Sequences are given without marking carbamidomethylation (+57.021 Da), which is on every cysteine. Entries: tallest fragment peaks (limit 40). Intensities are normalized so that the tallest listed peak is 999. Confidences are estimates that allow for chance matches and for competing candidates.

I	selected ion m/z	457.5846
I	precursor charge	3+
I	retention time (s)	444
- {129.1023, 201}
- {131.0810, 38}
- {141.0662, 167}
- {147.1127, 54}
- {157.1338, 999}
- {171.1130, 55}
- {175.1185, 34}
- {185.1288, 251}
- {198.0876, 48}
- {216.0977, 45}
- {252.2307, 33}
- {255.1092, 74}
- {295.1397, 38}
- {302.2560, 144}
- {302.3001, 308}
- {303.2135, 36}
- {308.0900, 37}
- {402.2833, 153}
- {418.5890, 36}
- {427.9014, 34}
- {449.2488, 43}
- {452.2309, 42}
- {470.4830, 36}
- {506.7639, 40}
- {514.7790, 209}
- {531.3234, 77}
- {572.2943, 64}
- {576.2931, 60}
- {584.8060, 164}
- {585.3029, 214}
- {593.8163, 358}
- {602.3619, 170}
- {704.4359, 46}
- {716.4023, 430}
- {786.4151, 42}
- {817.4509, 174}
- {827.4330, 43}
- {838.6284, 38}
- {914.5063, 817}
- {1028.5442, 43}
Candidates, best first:
  ALGTNPTNAEVRK: 0.99
Chemical formula: C57H99N19O20; Theoretical neutral mass: 1369.7314 Da; Precursor error: +0.4 ppm; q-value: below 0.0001; Source protein: Myosin light chain 1/3, skeletal muscle isoform (MYL1, P05976); Protein positions: 81-93; Order not shown by the fragments: A1-L2, G3-T4
Explained peaks:
147.1127,y1 +K
303.2135,y2 +R
402.2833,y3 +V
531.3234,y4 +E
602.3619,y5 +A
716.4023,y6 +N
817.4509,y7 +T
914.5063,y8 +P
1028.5442,y9 +N
514.7790,y9 2+
593.8163,y11 2+ +GT
185.1288,b2 +AL
129.1023,y1-H2O
449.2488,y8-NH3 2+
584.8060,y11-H2O 2+
585.3029,y11-NH3 2+
157.1338,a2
171.1130,internal-LG
198.0876,internal-TN-H2O
216.0977,internal-TN

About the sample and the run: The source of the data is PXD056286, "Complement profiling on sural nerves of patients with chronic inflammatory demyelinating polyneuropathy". The sample was taken from Homo sapiens. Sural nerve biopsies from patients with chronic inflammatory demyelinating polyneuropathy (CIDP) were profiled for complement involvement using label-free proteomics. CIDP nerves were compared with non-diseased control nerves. Conditions of this sample: material: sural nerve. The protease used was trypsin. Instrument and fragmentation method: Q Exactive HF, HCD.